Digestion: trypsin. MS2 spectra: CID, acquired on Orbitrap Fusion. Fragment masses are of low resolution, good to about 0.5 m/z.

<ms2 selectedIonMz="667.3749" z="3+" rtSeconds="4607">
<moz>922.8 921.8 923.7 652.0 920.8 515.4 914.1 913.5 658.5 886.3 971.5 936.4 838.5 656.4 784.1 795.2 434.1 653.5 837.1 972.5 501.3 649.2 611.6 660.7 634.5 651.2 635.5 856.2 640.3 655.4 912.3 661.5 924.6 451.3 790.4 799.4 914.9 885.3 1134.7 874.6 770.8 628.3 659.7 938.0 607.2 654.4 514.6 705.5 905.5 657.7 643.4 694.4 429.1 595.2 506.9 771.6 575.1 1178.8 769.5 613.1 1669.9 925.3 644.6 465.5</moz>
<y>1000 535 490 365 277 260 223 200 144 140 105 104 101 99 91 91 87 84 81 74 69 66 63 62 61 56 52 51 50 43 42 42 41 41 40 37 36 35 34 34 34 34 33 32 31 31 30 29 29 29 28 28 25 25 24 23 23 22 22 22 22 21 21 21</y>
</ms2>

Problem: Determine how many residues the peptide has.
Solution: 12 residues in total.

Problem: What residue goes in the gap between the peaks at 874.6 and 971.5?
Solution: A gap of 96.9 fits proline (P), residue mass 97.1.

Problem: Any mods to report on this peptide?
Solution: Yes, it carries a TMTpro tag on the N-terminus and a TMTpro tag on K2.

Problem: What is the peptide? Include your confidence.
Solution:
1. [TMTpro]-EK[TMTpro]YPGQTQGLDR 99%

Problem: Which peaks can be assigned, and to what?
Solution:
m/z 874.6: y8
m/z 971.5: y9
m/z 1134.7: y10
m/z 784.1: y11(2+)
m/z 515.4: b3(2+)
m/z 656.4: b6(2+)
m/z 856.2: b10(2+)
m/z 913.5: b11(2+)
m/z 838.5: a2
m/z 434.1: b2(2+) or b1
m/z 972.5: y9+i

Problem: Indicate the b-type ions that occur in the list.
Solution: b3, b6, b10 and b11.

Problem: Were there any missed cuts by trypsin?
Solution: Missed cleavage count: 1; located after K2.

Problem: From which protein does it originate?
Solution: Spermatogenesis-associated protein 2 (SPATA2, Q9UM82), residues 431 to 442.